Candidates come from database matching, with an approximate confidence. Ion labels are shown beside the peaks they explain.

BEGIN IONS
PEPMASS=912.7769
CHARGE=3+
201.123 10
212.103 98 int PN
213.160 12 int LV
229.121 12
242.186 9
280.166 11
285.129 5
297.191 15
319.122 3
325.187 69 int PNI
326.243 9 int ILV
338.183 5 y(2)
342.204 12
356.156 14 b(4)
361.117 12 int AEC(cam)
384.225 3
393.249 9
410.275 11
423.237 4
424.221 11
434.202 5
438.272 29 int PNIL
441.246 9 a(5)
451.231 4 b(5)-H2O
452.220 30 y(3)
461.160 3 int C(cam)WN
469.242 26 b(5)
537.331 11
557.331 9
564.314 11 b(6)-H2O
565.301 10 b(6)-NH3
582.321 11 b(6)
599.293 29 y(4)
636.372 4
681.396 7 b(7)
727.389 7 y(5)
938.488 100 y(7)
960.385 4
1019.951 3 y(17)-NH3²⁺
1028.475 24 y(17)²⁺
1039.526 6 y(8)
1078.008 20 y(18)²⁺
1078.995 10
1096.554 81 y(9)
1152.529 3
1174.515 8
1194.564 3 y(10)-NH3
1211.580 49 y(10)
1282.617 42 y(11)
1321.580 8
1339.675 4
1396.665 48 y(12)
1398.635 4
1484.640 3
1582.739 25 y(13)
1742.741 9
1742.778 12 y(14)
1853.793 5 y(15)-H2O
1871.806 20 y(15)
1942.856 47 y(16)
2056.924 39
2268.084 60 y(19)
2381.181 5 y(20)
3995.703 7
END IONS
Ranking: {"GSPNILVLAEC(cam)WNADGTPNKFNYR": "near certain, 99%"}
Modifications: carbamidomethylation on C11
Calculated mass: 2735.3126 Da
Error: -1.4 ppm
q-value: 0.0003
Observed mass: 2735.309 Da
Order not fixed by the main ion series: G1-N4, P18-N19, Y23-R24

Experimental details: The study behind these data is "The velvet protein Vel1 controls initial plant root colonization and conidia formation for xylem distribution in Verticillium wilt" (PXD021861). The sample was sourced from Verticillium dahliae JR2. Recorded for this sample: strain: JR2; material: mycelium; medium: potato dextrose medium; time: 72 h growth; extract: GFP-Trap affinity pull-down. Digestion enzyme: trypsin. Run on Q Exactive HF. The peak lists were processed by MaxQuant, which moves fragments of known charge to their 1+ m/z.